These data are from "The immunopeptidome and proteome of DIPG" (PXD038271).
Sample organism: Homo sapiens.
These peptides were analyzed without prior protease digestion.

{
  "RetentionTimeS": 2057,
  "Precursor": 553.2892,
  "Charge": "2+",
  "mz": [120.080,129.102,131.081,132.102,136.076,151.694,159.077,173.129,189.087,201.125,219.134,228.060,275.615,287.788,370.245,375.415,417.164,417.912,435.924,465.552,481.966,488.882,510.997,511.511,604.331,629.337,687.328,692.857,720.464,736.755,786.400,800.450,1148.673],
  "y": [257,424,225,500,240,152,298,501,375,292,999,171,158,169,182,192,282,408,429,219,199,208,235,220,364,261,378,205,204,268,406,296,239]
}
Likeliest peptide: SAEEKAAVTSL
Confidence: very strong
Modified residues: none
Bonds covered: 6 of 10
Source protein: Hemoglobin fetal subunit beta (P02081)
Residues: 3-13
Precursor neutral mass: 1104.564 Da
Order not shown by the fragments: S1-A2, K5-A7
Marked peaks:
y2: 219.13
y1: 132.10
b8: 786.40
b7: 687.33
b2: 159.08
y8-H2O: 800.45
y2-H2O: 201.13
b4: 417.16
a2: 131.08
internal KAAV: 370.25